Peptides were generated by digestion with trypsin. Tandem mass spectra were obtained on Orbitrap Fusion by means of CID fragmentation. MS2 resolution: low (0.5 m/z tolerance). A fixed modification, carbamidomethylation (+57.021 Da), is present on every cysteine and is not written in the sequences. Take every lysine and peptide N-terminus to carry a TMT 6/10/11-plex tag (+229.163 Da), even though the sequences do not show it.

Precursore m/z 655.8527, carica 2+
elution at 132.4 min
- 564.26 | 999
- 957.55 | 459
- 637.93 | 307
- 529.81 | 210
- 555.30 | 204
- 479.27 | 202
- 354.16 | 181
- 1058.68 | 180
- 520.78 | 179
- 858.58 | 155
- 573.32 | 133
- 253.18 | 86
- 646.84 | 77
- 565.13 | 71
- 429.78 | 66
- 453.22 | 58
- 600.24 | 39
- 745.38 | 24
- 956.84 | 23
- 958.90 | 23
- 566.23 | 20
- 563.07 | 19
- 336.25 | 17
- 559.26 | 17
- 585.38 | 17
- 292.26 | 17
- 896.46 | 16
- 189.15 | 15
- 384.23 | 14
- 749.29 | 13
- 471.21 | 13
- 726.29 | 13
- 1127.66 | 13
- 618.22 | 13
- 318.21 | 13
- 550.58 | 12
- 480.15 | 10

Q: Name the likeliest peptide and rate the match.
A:
- QLNCIVTSF (0.99)

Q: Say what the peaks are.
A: 253.18: y2 | 354.16: y3 | 585.38: b3 | 646.84: parent-H2O^2 | 745.38: b4 | 858.58: b5 | 957.55: b6 | 1058.68: b7 | 1127.66: b8-H2O

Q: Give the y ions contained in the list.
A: y2 and y3.